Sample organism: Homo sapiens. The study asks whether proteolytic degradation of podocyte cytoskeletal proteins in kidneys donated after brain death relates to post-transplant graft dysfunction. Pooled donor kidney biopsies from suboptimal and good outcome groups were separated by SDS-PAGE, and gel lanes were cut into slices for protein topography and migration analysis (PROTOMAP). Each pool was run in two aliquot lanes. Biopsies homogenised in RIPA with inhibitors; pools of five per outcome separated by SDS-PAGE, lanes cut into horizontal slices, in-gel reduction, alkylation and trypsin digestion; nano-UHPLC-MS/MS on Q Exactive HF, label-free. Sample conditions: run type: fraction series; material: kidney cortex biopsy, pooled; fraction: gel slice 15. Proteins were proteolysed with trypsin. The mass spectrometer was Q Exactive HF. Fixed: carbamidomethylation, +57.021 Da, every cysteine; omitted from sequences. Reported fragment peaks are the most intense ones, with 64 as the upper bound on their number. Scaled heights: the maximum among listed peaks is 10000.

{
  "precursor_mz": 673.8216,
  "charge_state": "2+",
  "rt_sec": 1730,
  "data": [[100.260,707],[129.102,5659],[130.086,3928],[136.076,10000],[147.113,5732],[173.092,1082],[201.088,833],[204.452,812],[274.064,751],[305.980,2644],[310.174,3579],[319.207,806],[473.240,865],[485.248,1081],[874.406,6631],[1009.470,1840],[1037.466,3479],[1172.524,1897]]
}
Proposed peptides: {"AEAGRPYEYYK": "almost certain"}
Molecular formula: C62H87N15O19
Monoisotopic mass: 1345.6303 Da
Precursor error: -1.2 ppm
Bonds covered: 5 of 10
Protein: Ephrin-B1 (EFNB1, P98172)
Residues whose order the peaks leave open: A1-E2, A3-R5, P6-E8
Interpreted peaks:
136.076  immonium Y
874.406  b8
147.113  y1
129.102  y1-H2O
130.086  y1-NH3
310.174  y2
1037.466  b9
1009.470  a9
173.092  a2
485.248  b5
473.240  y3
201.088  b2